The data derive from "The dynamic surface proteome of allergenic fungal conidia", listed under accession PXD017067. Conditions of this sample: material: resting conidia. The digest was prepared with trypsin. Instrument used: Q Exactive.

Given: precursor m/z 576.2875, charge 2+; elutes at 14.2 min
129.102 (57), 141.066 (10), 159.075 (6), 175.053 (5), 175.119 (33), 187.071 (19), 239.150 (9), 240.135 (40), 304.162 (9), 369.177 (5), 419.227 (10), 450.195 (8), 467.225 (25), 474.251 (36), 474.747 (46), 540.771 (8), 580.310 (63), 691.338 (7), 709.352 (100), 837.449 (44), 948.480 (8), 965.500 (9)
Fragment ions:
y1 +R: 175.119
y2 +E: 304.162
y3 +Y: 467.225
y4 +L: 580.310
y5 +E: 709.352
y6 +K: 837.449
y6 2+: 419.227
y7 +Q: 965.500
y8 2+ +D: 540.771
b2 +AD: 187.071
y3-NH3: 450.195
y5-H2O: 691.338
y7-NH3: 948.480
y7-H2O 2+: 474.251
y7-NH3 2+: 474.747
a2: 159.075
Candidates: {"ADQKELYER": "high, 99%"}
PTMs: none; Molecular formula: C49H78N14O18; Calculated mass: 1150.5619 Da; Bonds covered: 8 of 8; Protein: Probable mannosyl-oligosaccharide alpha-1,2-mannosidase 1B (mns1B, Q4WRZ5); Residues: 378-386; Neutral mass: 1150.560 Da; Specificity: one end was not made by the enzyme